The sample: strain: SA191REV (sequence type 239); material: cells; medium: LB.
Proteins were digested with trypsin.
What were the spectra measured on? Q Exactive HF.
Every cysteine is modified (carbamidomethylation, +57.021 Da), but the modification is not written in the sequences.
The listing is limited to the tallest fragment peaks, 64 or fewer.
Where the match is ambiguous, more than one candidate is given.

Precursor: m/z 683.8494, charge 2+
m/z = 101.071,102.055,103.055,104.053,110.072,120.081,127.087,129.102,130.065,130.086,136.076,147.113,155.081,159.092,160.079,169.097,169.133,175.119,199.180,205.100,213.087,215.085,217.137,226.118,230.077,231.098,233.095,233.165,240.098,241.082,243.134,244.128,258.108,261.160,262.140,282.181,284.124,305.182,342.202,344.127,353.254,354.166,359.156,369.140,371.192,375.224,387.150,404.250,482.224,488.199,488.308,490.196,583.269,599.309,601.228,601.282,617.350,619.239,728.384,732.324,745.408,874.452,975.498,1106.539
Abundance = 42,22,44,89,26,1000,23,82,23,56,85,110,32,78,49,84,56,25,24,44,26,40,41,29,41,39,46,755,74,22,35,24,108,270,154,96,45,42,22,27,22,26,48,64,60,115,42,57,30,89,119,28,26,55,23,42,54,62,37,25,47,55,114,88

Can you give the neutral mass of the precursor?
Computed: 1365.684 Da. Method: (m/z − 1.00728) × 2.

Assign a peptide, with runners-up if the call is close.
FLMTEQELLDK
Probability correct: 0.99

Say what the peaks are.
147.113: y1; 262.140: y2; 375.224: y3; 488.308: y4; 617.350: y5; 745.408: y6; 874.452: y7; 975.498: y8; 1106.539: y9; 261.160: b2; 129.102: y1-H2O; 130.086: y1-NH3; 244.128: y2-H2O; 728.384: y6-NH3; 233.165: a2; 205.100: int MT-CO; 213.087: int TE-H2O; 215.085: int MT-H2O; 231.098: int TE; 233.095: int MT; 240.098: int EQ-H2O; 243.134: int EL; 258.108: int EQ; 342.202: int LLD; 359.156: int TEQ; 369.140: int EQE-H2O; 371.192: int QEL; 387.150: int EQE; 488.199: int TEQE; 490.196: int MTEQ; 101.071: immonium Q; 102.055: immonium E; 104.053: immonium M; 120.081: immonium F

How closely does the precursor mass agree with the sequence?
m/z (calc) = 683.8498; error = -0.6 ppm.

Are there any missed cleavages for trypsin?
None were missed.